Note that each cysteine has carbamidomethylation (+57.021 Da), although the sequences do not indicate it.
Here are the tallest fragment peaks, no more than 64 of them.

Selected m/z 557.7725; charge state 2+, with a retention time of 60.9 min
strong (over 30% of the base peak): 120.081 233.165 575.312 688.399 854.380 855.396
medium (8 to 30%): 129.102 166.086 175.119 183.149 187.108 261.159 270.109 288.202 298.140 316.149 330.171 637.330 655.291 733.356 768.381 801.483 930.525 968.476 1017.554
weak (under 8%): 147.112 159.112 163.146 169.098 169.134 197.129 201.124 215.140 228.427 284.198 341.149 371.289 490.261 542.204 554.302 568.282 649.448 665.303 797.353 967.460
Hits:
1) FLGCFSDLR 0.99
Modified residues: only the fixed ones
Formula: C50H75N13O14S
Error: +2.4 ppm
Explained intensity: 47%
Bonds covered: 7 of 8
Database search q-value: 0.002
Neutral mass: 1113.530 Da
Order not fixed by the main ion series: S6-D7
Assigned peaks: 175.119 y1, 288.202 y2, 490.261 y4, 637.330 y5, 797.353 y6, 854.380 y7, 967.460 y8, 261.159 b2, 233.165 a2, 298.140 int SDL-H2O, 316.149 int SDL, 120.081 imm(F)

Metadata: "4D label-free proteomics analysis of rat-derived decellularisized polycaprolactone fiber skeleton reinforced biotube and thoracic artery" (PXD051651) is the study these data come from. The analysed material came from Rattus norvegicus. Digest: trypsin. The spectra come from Orbitrap Fusion, and fragmentation was by HCD.